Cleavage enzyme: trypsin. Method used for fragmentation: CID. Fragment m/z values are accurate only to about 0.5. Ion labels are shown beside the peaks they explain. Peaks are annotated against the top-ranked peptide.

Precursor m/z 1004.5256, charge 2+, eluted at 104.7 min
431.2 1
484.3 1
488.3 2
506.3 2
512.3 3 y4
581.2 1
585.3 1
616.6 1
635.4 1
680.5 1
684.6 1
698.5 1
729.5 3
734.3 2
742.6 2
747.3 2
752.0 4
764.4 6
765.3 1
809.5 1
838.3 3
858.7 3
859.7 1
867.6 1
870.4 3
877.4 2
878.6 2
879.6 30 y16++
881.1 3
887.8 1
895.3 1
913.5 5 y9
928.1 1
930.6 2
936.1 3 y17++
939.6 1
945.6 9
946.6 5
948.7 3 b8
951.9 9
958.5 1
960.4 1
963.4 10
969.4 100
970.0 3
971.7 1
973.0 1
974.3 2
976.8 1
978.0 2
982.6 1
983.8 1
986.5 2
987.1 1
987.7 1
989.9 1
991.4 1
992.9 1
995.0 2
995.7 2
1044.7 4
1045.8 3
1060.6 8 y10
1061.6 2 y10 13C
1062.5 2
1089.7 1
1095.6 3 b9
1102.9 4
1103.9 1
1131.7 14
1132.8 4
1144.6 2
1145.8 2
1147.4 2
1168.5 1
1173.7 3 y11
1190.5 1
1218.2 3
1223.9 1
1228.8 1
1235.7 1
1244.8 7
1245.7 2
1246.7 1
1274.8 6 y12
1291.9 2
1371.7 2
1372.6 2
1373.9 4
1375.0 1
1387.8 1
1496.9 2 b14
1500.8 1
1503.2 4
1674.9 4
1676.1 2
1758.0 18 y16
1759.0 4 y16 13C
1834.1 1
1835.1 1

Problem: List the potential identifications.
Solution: {"HIPC(cam)LITIFGATGDLSHR": "99%"}

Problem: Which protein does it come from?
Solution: Glucose-6-phosphate 1-dehydrogenase (zwf, A0A0H3KGM7), residues 7 to 24.

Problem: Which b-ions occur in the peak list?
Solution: b8, b9 and b14.

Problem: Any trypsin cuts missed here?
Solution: Missed cleavages: none.